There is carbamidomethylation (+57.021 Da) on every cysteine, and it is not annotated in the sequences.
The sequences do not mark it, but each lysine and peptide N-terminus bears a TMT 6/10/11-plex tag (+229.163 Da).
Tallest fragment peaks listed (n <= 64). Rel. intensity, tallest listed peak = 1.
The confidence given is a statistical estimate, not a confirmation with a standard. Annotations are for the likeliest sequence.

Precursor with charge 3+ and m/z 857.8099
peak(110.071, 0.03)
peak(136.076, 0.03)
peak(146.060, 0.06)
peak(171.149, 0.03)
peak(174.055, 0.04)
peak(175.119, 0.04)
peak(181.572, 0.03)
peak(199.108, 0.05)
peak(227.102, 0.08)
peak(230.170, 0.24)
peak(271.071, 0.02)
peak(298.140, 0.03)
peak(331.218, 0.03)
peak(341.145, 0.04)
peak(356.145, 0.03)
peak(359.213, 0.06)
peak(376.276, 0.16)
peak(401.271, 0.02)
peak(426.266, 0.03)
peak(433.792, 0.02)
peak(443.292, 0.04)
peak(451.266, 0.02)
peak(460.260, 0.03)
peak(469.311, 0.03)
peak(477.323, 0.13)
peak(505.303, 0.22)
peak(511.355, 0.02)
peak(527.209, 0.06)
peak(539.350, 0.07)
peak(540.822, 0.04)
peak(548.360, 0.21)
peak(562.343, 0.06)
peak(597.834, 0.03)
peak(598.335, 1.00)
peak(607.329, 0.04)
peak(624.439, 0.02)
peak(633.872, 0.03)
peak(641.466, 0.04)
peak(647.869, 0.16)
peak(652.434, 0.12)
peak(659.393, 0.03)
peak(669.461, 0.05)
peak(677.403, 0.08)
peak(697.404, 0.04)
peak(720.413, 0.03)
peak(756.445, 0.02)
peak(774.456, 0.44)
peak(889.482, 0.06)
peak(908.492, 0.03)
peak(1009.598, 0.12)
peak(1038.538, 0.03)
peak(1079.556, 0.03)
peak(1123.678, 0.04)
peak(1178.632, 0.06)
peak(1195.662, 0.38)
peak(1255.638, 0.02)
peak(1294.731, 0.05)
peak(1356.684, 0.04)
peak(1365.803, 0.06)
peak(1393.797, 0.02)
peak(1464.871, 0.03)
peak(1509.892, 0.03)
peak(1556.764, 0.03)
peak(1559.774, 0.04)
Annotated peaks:
  199.108 internal PE-CO
  227.102 internal PE
  230.170 tag ion
  298.140 internal PEA
  341.145 internal PGAD
  376.276 y1
  426.266 b2-NH3
  443.292 b2
  477.323 y2
  505.303 b8^2
  527.209 internal PGADAD
  539.350 b3-NH3
  540.822 b9^2
  548.360 y3
  598.335 b10^2
  641.466 a4
  647.869 b11^2
  652.434 b4-NH3
  659.393 y4-H2O
  669.461 b4
  677.403 y4
  697.404 b12^2
  756.445 y5-H2O
  774.456 y5
  889.482 y6
  1009.598 b8
  1079.556 y7
  1178.632 y8
  1195.662 b10
  1294.731 b11
  1365.803 a12
  1393.797 b12
ID: GRIIPGADADVVVW(+3.99)DPEATK
Probability: 90%
Runners-up: none close
Mods: oxidation to kynurenine on W14; Formula: C109[13C]8H189N27[15N]2O35; Calculated monoisotopic mass: 2570.4110 Da; Intensity explained: 80%; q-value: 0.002; Protein: Dihydropyrimidinase-related protein 5 (Dpysl5, Q9EQF6); Location: 392-411; Measured neutral mass: 2570.408 Da; Residues the ladder does not order: G1-R2, P5-D8

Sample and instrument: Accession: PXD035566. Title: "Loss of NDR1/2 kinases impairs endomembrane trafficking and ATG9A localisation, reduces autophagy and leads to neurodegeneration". The sample under study is from Mus musculus. Conditions of this sample: strain: C57BL/6J background; material: hippocampus; time: postnatal day 20; extract: total proteome (phospho-enrichment flow-through), high-pH reversed-phase fraction; tmt mix: 5 control and 5 Ndr1/2 double knockout hippocampi; fraction: high-pH fraction 4. The digest was prepared with trypsin. Tandem mass spectra were obtained on Orbitrap Eclipse by means of HCD fragmentation.